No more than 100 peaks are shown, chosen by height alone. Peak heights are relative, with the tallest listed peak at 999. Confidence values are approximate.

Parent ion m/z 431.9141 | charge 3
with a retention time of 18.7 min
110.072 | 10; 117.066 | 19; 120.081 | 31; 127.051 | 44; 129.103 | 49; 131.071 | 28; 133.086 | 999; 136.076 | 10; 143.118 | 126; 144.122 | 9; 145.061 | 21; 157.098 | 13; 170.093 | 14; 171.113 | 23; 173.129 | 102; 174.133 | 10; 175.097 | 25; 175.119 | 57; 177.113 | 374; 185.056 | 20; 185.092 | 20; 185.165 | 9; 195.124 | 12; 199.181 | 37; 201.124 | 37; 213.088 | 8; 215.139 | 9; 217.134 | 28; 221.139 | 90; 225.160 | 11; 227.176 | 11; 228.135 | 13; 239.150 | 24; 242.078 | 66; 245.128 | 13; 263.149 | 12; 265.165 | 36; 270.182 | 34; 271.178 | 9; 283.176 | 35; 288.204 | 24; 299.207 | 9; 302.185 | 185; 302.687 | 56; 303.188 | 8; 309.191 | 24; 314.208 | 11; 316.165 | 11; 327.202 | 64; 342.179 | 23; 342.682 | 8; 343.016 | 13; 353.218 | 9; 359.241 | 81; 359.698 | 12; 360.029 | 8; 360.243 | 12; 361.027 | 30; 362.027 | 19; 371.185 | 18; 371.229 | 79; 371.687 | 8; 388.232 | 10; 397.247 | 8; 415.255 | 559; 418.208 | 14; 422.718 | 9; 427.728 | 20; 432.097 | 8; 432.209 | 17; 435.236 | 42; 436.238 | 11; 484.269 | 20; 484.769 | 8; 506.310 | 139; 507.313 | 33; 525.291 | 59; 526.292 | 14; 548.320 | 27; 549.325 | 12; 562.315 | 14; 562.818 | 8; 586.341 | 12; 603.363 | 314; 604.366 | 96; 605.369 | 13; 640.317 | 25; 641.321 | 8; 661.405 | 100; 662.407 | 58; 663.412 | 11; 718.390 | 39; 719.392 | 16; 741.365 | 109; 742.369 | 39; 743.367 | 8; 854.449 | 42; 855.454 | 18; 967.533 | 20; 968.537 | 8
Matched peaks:
  110.072 immonium H
  143.118 a2+
  144.122 a2+ iso1
  171.113 b2+
  175.119 y1+
  228.135 b3+
  263.149 y4++
  299.207 a4+
  309.191 b4-H2O+
  327.202 b4+
  371.185 y6++
  371.687 y6++ iso1
  388.232 y3+
  427.728 y7++
  484.269 y8++
  484.769 y8++ iso1
  525.291 y4+
  526.292 y4+ iso1
  562.315 y10++
  562.818 y10++ iso1
  640.317 y5+
  641.321 y5+ iso1
  741.365 y6+
  742.369 y6+ iso1
  743.367 y6+ iso2
  854.449 y7+
  855.454 y7+ iso1
  967.533 y8+
  968.537 y8+ iso1
Leading candidate: GLGVLITDHNVR (good)
Mass error: +0.3 ppm
Bond coverage: 9 of 11
Protein: Lipopolysaccharide export system ATP-binding protein LptB (VC_2528, H9L4Q7)
Taxon: Vibrio cholerae
Residues whose order the peaks leave open: G1-L2, N10-V11
Likely co-fragmented peptide: GSDPFALR (2+, m/z 431.72): b2+ 145.061, y2+ 288.204, y3+ 359.241, y4+ 506.310, y5+ 603.363, y6+ 718.390

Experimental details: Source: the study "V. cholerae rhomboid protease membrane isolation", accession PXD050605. The sample was taken from Vibrio cholerae O1 biovar El Tor str. N16961. Protease: trypsin. Spectrometer: Orbitrap Fusion Lumos.